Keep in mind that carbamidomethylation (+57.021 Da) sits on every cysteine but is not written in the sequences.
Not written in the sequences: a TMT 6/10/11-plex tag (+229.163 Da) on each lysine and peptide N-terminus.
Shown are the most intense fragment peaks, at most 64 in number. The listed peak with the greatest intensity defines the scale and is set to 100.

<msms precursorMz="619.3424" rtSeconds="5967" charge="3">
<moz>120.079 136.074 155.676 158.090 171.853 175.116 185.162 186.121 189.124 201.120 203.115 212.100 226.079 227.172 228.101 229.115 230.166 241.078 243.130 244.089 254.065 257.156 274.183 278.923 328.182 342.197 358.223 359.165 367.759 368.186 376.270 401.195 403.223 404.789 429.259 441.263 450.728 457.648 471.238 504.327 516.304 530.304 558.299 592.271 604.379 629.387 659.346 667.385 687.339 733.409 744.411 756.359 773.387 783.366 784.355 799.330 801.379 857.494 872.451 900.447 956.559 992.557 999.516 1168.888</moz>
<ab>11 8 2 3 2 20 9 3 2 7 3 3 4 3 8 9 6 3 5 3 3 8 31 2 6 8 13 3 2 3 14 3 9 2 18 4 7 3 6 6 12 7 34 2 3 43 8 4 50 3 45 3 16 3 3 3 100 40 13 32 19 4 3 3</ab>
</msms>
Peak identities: 175.116: y(1) | 274.183: y(2) | 403.223: y(3) | 516.304: y(4) | 629.387: y(5) | 744.411: y(6) | 857.494: y(7) | 956.559: y(8) | 358.223: b(1) | 429.259: b(2) | 558.299: b(3) | 687.339: b(4) | 801.379: b(5) | 900.447: b(6) | 999.516: b(7) | 158.090: y(1)-NH3 | 257.156: y(2)-NH3 | 783.366: b(5)-H2O | 784.355: b(5)-NH3 | 530.304: a(3) | 659.346: a(4) | 773.387: a(5) | 872.451: a(6) | 201.120: int(ID-CO) | 226.079: int(EN-H2O) | 227.172: int(IL) | 229.115: int(ID) | 243.130: int(LE) | 244.089: int(EN) | 328.182: int(VID) | 342.197: int(IDI) | 441.263: int(VIDI) | 471.238: int(DILE) | 230.166: intact tag
Ranked matches: {"QAEENVVIDILEVR": "99%"}
Error: -10.8 ppm; Intensity explained: 82%; Bonds covered: 13 of 13; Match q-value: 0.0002; Taxon: Mus musculus; Residues whose order the peaks leave open: none

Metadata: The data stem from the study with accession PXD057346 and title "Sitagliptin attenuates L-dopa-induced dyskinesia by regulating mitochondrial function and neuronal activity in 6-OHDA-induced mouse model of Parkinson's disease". Derived from Mus musculus. Conditions of this sample: run type: fraction series; material: striatum; mixed conditions: vehicle + L-dopa and sitagliptin + L-dopa; fraction: fraction 05. The proteins underwent trypsin digestion. Acquired on Orbitrap Exploris 240 with HCD.